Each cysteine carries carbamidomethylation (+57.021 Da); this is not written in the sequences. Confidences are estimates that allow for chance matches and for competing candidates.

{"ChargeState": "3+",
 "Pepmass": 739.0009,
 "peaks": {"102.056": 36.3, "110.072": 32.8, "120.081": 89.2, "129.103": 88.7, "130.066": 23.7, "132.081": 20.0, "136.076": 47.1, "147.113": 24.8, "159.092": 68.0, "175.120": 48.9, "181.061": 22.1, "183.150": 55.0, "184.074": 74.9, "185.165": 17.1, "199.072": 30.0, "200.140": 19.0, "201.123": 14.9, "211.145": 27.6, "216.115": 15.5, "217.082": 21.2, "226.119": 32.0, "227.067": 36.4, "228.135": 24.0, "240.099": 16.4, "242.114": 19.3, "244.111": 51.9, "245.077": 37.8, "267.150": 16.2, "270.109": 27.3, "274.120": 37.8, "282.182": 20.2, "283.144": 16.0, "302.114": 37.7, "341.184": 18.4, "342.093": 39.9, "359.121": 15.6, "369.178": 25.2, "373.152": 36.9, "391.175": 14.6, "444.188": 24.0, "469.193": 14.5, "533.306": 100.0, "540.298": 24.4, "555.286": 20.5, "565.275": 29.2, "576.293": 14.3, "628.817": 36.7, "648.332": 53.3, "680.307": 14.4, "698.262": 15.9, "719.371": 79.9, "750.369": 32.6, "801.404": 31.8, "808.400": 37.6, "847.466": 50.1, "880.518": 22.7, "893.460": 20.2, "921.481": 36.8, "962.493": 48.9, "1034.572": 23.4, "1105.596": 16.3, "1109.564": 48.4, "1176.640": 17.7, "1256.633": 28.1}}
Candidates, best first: {"EDDENLGWFFDKADGSITR": 0.99}
Mods: none
Formula: C97H139N25O35
Calculated mass: 2213.9865 Da
Mass error: -2.6 ppm
Bond coverage: 10 of 18
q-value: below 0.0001
Source protein: Protein arg-6, mitochondrial (arg-6, P54898)
Species: Neurospora crassa
Observed mass: 2213.981 Da
Order not fixed by the main ion series: E1-D2, D3-L6, G7-W8, G15-T18
Ions assigned: y5 at 533.306, imm. F at 120.081, y7 at 719.371, imm. W at 159.092, y6 at 648.332, int GW at 244.111, y8 at 847.466, y1 at 175.120, y9 at 962.493, y10 at 1109.564, b3-H2O at 342.093, b2 at 245.077, y11++ at 628.817, b2-H2O at 227.067, a1 at 102.056, y13++ at 750.369, y11 at 1256.633, int NL at 228.135, a2 at 217.082, y10++ at 555.286, int KA at 200.140, b6-H2O at 698.262, int DEN at 359.121, int GW-CO at 216.115, int SI at 201.123, int GWF at 391.175

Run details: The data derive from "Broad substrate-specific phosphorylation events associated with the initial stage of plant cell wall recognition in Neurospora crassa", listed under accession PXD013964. The origin of the sample is Neurospora crassa. Experimental condition: strain: FGSC 2489; genotype: wild type; medium: Vogel's salts, pre-grown on 2% sucrose; treatment: D-xylose; dose: 2 mM; time: 2 minute. The peptides come from proteins digested with trypsin. The instrument in this experiment was Q Exactive.